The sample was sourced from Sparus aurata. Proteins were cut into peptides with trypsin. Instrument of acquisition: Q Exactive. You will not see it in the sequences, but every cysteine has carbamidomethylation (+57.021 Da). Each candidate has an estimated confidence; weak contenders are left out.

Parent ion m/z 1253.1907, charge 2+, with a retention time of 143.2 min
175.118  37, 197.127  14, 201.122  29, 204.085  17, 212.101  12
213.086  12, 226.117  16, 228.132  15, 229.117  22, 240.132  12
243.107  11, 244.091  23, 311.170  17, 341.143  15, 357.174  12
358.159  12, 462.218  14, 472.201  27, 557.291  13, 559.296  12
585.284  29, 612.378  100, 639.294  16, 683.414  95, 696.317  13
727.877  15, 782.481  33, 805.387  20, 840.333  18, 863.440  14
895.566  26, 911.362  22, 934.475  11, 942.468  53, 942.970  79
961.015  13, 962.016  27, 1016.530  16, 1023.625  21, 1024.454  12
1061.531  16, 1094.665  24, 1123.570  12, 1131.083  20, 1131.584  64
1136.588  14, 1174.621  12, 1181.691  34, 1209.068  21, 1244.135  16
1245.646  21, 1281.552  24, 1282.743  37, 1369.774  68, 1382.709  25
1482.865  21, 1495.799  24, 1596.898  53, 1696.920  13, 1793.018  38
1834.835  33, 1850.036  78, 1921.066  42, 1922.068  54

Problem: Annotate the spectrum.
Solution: y1 = 175.118, int PV = 197.127, a2 = 201.122, int AGP = 226.117, int NL = 228.132, b2 = 229.117, int APA = 240.132, int EN = 244.091, int PVN = 311.170, int LEN = 357.174, b3 = 358.159, b4 = 472.201, a5 = 557.291, b5 = 585.284, y6 = 612.378, b6-NH3 = 639.294, y7 = 683.414, b7-NH3 = 696.317, y8 = 782.481, y9 = 895.566, y10 = 1023.625, y11 = 1094.665, b11 = 1136.588, y12 = 1181.691, y13 = 1282.743, y14 = 1369.774, y15 = 1482.865, y16 = 1596.898, y18 = 1793.018, y19 = 1850.036, y20 = 1921.066, y20 isotope = 1922.068

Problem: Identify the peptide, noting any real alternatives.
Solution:
#1 DLENLAGPVNLSTSAQLVAPAAVVR - 0.99

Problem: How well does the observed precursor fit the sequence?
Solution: The theoretical value, m/z 1253.1872, yields a relative error of +2.8 ppm.

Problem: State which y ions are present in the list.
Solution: y1, y6, y7, y8, y9, y10, y11, y12, y13, y14, y15, y16, y18, y19 and y20.